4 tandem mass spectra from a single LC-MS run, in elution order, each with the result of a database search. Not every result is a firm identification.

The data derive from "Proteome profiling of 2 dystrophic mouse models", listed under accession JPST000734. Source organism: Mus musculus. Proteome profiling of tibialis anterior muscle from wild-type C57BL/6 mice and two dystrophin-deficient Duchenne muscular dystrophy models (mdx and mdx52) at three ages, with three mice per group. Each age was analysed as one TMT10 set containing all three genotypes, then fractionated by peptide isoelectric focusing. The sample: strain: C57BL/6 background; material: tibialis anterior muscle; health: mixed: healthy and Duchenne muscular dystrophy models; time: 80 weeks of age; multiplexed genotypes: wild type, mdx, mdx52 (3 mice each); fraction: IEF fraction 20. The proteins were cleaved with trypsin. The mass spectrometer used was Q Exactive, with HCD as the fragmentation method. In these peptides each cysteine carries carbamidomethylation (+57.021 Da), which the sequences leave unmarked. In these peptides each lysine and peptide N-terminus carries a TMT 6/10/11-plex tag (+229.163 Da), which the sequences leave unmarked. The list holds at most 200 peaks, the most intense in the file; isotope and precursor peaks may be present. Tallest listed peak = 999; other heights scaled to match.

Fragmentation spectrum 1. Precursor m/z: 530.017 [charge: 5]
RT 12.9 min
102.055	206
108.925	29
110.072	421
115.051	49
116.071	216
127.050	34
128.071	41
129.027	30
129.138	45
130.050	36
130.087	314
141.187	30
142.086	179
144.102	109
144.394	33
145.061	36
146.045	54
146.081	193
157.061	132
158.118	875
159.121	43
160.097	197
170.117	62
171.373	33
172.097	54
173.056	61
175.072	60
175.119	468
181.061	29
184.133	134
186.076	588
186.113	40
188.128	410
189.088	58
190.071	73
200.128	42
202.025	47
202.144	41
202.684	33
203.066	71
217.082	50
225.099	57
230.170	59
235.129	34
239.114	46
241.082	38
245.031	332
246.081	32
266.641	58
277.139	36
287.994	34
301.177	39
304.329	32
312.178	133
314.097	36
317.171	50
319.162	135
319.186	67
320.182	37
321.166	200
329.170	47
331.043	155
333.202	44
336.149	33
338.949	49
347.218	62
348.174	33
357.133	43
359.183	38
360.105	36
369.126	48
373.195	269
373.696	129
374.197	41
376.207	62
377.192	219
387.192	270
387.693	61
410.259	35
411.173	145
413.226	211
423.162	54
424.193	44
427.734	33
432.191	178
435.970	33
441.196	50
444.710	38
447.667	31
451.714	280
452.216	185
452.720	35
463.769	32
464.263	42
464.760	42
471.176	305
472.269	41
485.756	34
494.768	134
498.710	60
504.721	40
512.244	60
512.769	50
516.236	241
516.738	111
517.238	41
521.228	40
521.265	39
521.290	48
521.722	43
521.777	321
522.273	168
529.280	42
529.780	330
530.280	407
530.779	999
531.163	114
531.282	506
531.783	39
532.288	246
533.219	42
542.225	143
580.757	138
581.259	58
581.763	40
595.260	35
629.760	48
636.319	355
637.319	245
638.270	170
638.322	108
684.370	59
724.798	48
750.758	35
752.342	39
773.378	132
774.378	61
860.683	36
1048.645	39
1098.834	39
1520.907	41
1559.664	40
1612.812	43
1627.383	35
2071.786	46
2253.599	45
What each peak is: 175.119 (y(1) +R) | 312.178 (y(2) +H) | 413.226 (y(3) +T) | 319.162 (y(5)^2 +SH) | 752.342 (y(6) +D) | 441.196 (y(7)^2 +E) | 498.710 (y(8)^2 +D) | 542.225 (y(9)^2 +S) | 521.290 (b(2) +YQ) | 636.319 (b(3) +D) | 773.378 (b(4) +H) | 387.192 (b(4)^2) | 451.714 (b(5)^2 +E) | 516.236 (b(6)^2 +E) | 580.757 (b(7)^2 +E) | 638.270 (b(8)^2 +D) | 266.641 (y(4)-H2O^2) | 432.191 (y(7)-H2O^2) | 533.219 (y(9)-H2O^2) | 629.760 (b(8)-NH3^2) | 360.105 (int EDD) | 102.055 (imm E) | 110.072 (imm H) | 230.170 (cleaved tag) | 129.138 (reporter ion) | 387.693 (b(4)^2 iso1) | 452.216 (b(5)^2 iso1) | 452.720 (b(5)^2 iso2) | 516.738 (b(6)^2 iso1) | 517.238 (b(6)^2 iso2) | 581.259 (b(7)^2 iso1) | 581.763 (b(7)^2 iso2) | 637.319 (b(3) iso1) | 638.322 (b(3) iso2) | 774.378 (b(4) iso1)
Best hit: YQDHEEEDDGDSDEDSHTHR at M+1
Posterior probability: 0.99
Could also be: none found

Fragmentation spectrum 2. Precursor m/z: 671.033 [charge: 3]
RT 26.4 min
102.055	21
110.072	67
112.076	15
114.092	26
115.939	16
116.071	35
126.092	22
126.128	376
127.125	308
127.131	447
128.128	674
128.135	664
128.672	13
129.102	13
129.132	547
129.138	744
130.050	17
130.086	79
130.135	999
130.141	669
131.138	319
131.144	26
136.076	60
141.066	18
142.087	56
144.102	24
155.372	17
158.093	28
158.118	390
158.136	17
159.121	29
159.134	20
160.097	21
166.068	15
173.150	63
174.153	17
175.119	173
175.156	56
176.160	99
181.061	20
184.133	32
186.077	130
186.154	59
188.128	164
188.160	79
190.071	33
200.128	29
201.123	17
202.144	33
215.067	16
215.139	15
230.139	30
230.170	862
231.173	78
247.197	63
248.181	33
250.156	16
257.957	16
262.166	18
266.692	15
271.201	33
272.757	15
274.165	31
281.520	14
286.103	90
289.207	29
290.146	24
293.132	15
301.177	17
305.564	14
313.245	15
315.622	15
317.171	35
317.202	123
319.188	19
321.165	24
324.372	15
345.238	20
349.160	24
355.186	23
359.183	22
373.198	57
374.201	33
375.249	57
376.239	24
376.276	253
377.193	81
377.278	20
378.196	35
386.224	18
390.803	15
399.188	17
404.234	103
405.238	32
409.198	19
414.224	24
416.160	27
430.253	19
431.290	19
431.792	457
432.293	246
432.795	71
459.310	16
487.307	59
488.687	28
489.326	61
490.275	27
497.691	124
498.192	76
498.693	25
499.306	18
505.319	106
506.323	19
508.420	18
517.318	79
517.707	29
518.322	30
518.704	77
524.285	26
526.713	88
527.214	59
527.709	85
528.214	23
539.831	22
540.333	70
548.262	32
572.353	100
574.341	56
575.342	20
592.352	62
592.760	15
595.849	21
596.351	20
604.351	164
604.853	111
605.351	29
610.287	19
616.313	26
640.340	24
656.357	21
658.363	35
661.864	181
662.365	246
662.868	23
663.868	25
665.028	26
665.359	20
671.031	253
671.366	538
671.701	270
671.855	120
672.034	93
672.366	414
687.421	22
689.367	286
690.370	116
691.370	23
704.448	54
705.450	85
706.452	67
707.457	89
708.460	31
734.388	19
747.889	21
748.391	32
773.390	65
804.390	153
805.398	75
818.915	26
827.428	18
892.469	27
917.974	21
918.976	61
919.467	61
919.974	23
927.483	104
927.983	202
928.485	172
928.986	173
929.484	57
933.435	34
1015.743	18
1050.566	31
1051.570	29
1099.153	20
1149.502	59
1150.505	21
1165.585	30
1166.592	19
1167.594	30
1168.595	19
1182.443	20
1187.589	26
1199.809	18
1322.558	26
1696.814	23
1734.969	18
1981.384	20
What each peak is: 376.276 (y(1) +K) | 505.319 (y(2) +E) | 431.792 (y(3)^2 +K) | 539.831 (y(5)^2 +TD) | 604.351 (y(6)^2 +E) | 661.864 (y(7)^2 +D) | 747.889 (y(9)^2 +GN[+0.9840]) | 317.202 (b(1) +S) | 404.234 (b(2) +S) | 517.318 (b(3) +L) | 574.341 (b(4) +G) | 689.367 (b(5) +N[+0.9840]) | 804.390 (b(6) +D) | 933.435 (b(7) +E) | 1149.502 (b(9) +TD) | 487.307 (y(2)-H2O) | 386.224 (b(2)-H2O) | 499.306 (b(3)-H2O) | 289.207 (a(1)) | 376.239 (a(2)) | 489.326 (a(3)) | 665.028 (precursor-H2O^3) | 671.031 (precursor^3) | 102.055 (imm E) | 230.170 (cleaved tag) | 126.128 (reporter ion) | 127.125 (reporter ion) | 127.131 (reporter ion) | 128.128 (reporter ion) | 128.135 (reporter ion) | 129.132 (reporter ion) | 129.138 (reporter ion) | 130.135 (reporter ion) | 130.141 (reporter ion) | 131.138 (reporter ion) | 131.144 (reporter ion) | 231.173 (cleaved tag iso1) | 377.278 (y(1) iso1) | 405.238 (b(2) iso1) | 432.293 (y(3)^2 iso1) | 432.795 (y(3)^2 iso2) | 506.323 (y(2) iso1) | 518.322 (b(3) iso1) | 575.342 (b(4) iso1) | 604.853 (y(6)^2 iso1) | 605.351 (y(6)^2 iso2) | 662.365 (y(7)^2 iso1) | 662.868 (y(7)^2 iso2) | 665.359 (precursor-H2O^3 iso1) | 671.366 (precursor^3 iso1) | 671.701 (precursor^3 iso2) | 672.034 (precursor^3 iso3) | 690.370 (b(5) iso1) | 691.370 (b(5) iso2) | 748.391 (y(9)^2 iso1) | 805.398 (b(6) iso1) | 1150.505 (b(9) iso1)
Best hit: SSLGN[+0.9840]DETDKEK
Posterior probability: 0.99
Could also be: none found

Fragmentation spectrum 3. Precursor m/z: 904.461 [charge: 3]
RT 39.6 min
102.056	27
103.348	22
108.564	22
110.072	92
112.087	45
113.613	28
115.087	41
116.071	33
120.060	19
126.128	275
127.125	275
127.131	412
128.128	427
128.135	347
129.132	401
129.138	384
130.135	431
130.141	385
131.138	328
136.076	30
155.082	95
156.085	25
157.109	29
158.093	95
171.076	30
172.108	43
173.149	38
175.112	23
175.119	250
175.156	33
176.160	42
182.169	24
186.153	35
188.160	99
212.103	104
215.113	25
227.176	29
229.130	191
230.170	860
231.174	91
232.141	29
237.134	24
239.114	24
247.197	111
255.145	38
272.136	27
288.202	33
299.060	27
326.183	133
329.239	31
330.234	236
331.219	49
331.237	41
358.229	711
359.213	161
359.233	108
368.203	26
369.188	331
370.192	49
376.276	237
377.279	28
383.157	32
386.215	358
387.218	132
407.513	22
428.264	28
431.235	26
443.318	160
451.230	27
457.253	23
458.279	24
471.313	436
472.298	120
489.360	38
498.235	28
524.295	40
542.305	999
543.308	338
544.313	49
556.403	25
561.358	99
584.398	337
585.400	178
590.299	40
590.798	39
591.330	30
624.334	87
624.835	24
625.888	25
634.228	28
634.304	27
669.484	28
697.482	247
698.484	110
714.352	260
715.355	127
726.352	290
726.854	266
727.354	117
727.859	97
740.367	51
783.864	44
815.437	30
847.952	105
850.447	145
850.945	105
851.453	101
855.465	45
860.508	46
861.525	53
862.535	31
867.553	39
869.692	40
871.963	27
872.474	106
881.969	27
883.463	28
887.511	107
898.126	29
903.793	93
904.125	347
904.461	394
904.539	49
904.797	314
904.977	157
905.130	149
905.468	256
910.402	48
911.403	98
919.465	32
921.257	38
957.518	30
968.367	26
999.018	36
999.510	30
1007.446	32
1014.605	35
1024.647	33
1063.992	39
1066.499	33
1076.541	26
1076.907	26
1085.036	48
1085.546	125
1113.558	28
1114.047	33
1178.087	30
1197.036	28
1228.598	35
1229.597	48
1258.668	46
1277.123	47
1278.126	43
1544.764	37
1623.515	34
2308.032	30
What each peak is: 175.119 (y(1) +R) | 232.141 (y(2) +G) | 386.215 (y(4) +PG) | 542.305 (y(6) +GV) | 714.352 (y(8) +GD) | 590.299 (y(12)^2) | 726.352 (y(16)^2) | 783.864 (y(17)^2 +D) | 358.229 (b(1) +Q) | 471.313 (b(2) +I) | 584.398 (b(3) +L) | 697.482 (b(4) +L) | 1014.605 (b(7) +STE) | 1258.668 (b(9) +ED) | 157.109 (y(1)-H2O) | 158.093 (y(1)-NH3) | 215.113 (y(2)-NH3) | 272.136 (y(3)-NH3) | 368.203 (y(4)-H2O) | 369.188 (y(4)-NH3) | 867.553 (b(6)-H2O) | 330.234 (a(1)) | 443.318 (a(2)) | 556.403 (a(3)) | 669.484 (a(4)) | 898.126 (precursor-NH3^3) | 903.793 (precursor^3) | 155.082 (int GP) | 212.103 (int PGG) | 227.176 (int IL) | 102.056 (imm E) | 112.087 (imm R-NH3) | 230.170 (cleaved tag) | 126.128 (reporter ion) | 127.125 (reporter ion) | 127.131 (reporter ion) | 128.128 (reporter ion) | 128.135 (reporter ion) | 129.132 (reporter ion) | 129.138 (reporter ion) | 130.135 (reporter ion) | 130.141 (reporter ion) | 131.138 (reporter ion) | 156.085 (int GP iso1) | 231.174 (cleaved tag iso1) | 331.237 (a(1) iso1) | 359.233 (b(1) iso1) | 370.192 (y(4)-NH3 iso1) | 387.218 (y(4) iso1) | 543.308 (y(6) iso1) | 544.313 (y(6) iso2) | 585.400 (b(3) iso1) | 590.798 (y(12)^2 iso1) | 698.484 (b(4) iso1) | 715.355 (y(8) iso1) | 726.854 (y(16)^2 iso1) | 727.354 (y(16)^2 iso2) | 727.859 (y(16)^2 iso3) | 904.125 (precursor^3 iso1) | 904.461 (precursor^3 iso2) | 904.797 (precursor^3 iso3)
Best hit: QILLSTEEDSGAGPPRDGDGVPGGR at M+2
Posterior probability: 0.99
Could also be: none found

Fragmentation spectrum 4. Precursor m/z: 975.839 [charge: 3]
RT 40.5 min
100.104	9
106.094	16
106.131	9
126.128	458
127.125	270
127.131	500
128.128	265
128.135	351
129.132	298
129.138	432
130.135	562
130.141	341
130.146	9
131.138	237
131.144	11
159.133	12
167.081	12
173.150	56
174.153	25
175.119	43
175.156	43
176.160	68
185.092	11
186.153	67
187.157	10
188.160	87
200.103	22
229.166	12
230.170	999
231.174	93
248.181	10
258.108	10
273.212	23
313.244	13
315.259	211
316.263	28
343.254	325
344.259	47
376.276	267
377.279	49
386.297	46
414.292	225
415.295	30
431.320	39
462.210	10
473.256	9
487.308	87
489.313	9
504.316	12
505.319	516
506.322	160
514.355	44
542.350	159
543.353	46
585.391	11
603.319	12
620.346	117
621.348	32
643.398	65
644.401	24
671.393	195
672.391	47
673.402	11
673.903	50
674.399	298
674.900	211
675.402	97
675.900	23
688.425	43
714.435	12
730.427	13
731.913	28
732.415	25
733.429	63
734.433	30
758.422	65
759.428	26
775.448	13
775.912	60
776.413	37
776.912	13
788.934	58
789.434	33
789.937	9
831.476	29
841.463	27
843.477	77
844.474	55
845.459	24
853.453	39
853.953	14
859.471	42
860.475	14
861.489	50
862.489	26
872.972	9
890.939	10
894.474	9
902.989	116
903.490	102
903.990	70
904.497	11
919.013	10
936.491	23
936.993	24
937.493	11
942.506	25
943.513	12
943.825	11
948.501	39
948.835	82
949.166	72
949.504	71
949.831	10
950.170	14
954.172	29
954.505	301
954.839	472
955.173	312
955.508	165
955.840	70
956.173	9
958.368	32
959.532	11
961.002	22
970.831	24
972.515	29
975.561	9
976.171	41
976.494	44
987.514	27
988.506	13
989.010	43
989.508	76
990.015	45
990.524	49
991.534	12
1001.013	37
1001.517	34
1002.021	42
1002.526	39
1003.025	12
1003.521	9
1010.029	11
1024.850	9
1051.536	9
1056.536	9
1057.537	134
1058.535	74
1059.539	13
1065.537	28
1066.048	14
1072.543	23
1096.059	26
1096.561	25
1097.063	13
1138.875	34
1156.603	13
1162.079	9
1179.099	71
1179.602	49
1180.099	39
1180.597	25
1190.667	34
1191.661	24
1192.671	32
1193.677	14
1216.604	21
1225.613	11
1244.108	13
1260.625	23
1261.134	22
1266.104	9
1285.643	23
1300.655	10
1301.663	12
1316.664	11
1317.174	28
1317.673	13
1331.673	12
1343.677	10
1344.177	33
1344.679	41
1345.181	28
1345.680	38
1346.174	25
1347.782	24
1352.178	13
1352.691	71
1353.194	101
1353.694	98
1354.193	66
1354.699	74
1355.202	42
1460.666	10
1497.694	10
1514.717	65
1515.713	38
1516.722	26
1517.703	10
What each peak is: 376.276 (y(1) +K) | 505.319 (y(2) +E) | 620.346 (y(3) +D) | 733.429 (y(4) +L) | 861.489 (y(5) +Q) | 1347.782 (y(7) +KQ[+0.9840]) | 674.399 (y(7)^2) | 731.913 (y(8)^2 +D) | 788.934 (y(9)^2 +N) | 853.453 (y(10)^2 +E) | 902.989 (y(11)^2 +V) | 343.254 (b(1) +L) | 414.292 (b(2) +A) | 542.350 (b(3) +Q) | 671.393 (b(4) +E) | 758.422 (b(5) +S) | 859.471 (b(6) +T) | 487.308 (y(2)-H2O) | 603.319 (y(3)-NH3) | 843.477 (y(5)-H2O) | 972.515 (y(6)-H2O) | 894.474 (y(11)-NH3^2) | 841.463 (b(6)-H2O) | 942.506 (b(7)-CH4SO) | 1057.537 (b(8)-CH4SO) | 1156.603 (b(9)-CH4SO) | 1285.643 (b(10)-CH4SO) | 1514.717 (b(12)-CH4SO) | 315.259 (a(1)) | 386.297 (a(2)) | 514.355 (a(3)) | 643.398 (a(4)) | 730.427 (a(5)) | 831.476 (a(6)) | 954.505 (precursor-CH4SO^3) | 200.103 (int AQ) | 258.108 (int QE) | 230.170 (cleaved tag) | 126.128 (reporter ion) | 127.125 (reporter ion) | 127.131 (reporter ion) | 128.128 (reporter ion) | 128.135 (reporter ion) | 129.132 (reporter ion) | 129.138 (reporter ion) | 130.135 (reporter ion) | 130.141 (reporter ion) | 130.146 (reporter ion) | 131.138 (reporter ion) | 131.144 (reporter ion) | 231.174 (cleaved tag iso1) | 316.263 (a(1) iso1) | 344.259 (b(1) iso1) | 377.279 (y(1) iso1) | 415.295 (b(2) iso1) | 506.322 (y(2) iso1) | 543.353 (b(3) iso1) | 621.348 (y(3) iso1) | 644.401 (a(4) iso1) | 672.391 (b(4) iso1) | 674.900 (y(7)^2 iso1) | 675.402 (y(7)^2 iso2) | 675.900 (y(7)^2 iso3) | 732.415 (y(8)^2 iso1) | 734.433 (y(4) iso1) | 759.428 (b(5) iso1) | 789.434 (y(9)^2 iso1) | 789.937 (y(9)^2 iso2) | 844.474 (y(5)-H2O iso1) | 853.953 (y(10)^2 iso1) | 860.475 (b(6) iso1) | 862.489 (y(5) iso1) | 903.490 (y(11)^2 iso1) | 903.990 (y(11)^2 iso2) | 904.497 (y(11)^2 iso3) | 943.513 (b(7)-CH4SO iso1) | 954.839 (precursor-CH4SO^3 iso1) | 955.173 (precursor-CH4SO^3 iso2) | 955.508 (precursor-CH4SO^3 iso3) | 1058.535 (b(8)-CH4SO iso1) | 1059.539 (b(8)-CH4SO iso2) | 1515.713 (b(12)-CH4SO iso1) | 1516.722 (b(12)-CH4SO iso2)
Best hit: LAQESTM[+15.9949]DVENDKQ[+0.9840]QLDEK
Posterior probability: 0.80
Could also be: LAQESTM[+15.9949]DVEN[+0.9840]DKQQLDEK - 0.15